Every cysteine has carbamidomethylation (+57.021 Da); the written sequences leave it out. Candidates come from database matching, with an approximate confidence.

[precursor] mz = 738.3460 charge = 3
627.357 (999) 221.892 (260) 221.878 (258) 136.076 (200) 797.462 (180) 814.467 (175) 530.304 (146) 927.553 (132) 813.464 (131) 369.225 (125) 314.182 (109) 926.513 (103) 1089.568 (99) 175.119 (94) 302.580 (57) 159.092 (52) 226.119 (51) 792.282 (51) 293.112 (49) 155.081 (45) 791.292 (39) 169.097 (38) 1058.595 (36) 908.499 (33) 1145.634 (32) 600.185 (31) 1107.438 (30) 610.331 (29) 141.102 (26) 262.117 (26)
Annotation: 175.119 -> y1 +R; 530.304 -> y5; 627.357 -> y6 +P; 314.182 -> y6^2; 797.462 -> y8 +GL; 926.513 -> y9 +E; 1089.568 -> y10 +Y; 262.117 -> b2 +FN; 610.331 -> y6-NH3; 908.499 -> y9-H2O; 791.292 -> b7-H2O; 792.282 -> b7-NH3; 1107.438 -> b10-NH3; 141.102 -> internal-PA-CO; 155.081 -> internal-PG; 169.097 -> internal-PA; 226.119 -> internal-PGA; 293.112 -> internal-YE; 136.076 -> Y immonium; 159.092 -> W immonium
Candidate: FNSGCGWPAFYEGLPGAINR 0.90
PTMs: only the fixed ones | Elemental formula: C101H141N27O28S | Protein match: Peptide-methionine (R)-S-oxide reductase (KK1_029860, A0A151S101)

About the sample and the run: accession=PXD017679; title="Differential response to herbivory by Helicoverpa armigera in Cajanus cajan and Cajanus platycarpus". The sample under study is from Cajanus cajan. Sample conditions: material: leaf. The peptides come from proteins digested with trypsin. Data acquired on Q Exactive HF.